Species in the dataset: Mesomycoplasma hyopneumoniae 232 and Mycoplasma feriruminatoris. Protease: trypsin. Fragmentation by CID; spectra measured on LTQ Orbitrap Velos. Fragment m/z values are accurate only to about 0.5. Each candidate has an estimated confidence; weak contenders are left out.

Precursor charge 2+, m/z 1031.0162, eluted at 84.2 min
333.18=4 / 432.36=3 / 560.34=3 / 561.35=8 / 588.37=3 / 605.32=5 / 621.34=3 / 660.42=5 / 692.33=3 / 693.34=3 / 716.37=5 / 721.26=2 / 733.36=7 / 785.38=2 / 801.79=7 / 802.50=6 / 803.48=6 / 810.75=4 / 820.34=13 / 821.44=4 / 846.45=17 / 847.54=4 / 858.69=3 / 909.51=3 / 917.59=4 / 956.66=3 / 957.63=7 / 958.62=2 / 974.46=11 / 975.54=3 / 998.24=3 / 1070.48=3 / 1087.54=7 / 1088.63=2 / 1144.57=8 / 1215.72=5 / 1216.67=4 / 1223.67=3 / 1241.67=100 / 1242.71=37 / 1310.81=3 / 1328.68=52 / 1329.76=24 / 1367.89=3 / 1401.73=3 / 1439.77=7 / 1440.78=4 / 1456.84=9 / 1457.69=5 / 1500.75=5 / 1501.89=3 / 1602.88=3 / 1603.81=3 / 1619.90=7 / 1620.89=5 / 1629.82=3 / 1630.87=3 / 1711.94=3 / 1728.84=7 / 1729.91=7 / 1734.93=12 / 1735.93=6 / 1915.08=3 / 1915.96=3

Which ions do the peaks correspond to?
y2 +WK at 333.18; y3 +V at 432.36; y4 +E at 561.35; y5 +V at 660.42; y7 +GE at 846.45; y10 +GLQ at 1144.57; y11 +P at 1241.67; y11++ at 621.34; y12 +S at 1328.68; y13 +Q at 1456.84; y14 +Y at 1619.90; y15 +D at 1734.93; b5 at 605.32; b6 +Q at 733.36; b7 +S at 820.34; b11 at 1215.72; b13 +GE at 1401.73; b14 +V at 1500.75; b15 +E at 1629.82; b16 +V at 1728.84; b17 +W at 1915.08; y11-H2O at 1223.67; y12-H2O at 1310.81; y13-NH3 at 1439.77; y14-NH3 at 1602.88; b5-NH3 at 588.37; b6-NH3 at 716.37; b7-H2O at 802.50; b7-NH3 at 803.48; b16-NH3 at 1711.94; y8 or b9 at 974.46; b7 iso1 at 821.44; y7 iso1 at 847.54; b11 iso1 at 1216.67; y11 iso1 at 1242.71; y12 iso1 at 1329.76; y13-NH3 iso1 at 1440.78; y13 iso1 at 1457.69; b14 iso1 at 1501.89; y14-NH3 iso1 at 1603.81; y14 iso1 at 1620.89; b15 iso1 at 1630.87; b16 iso1 at 1729.91; y15 iso1 at 1735.93; b17 iso1 at 1915.96

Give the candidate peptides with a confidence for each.
NLVDYQSPGLQGEVEVWK
Conf.: 99%

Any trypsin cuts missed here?
None were missed.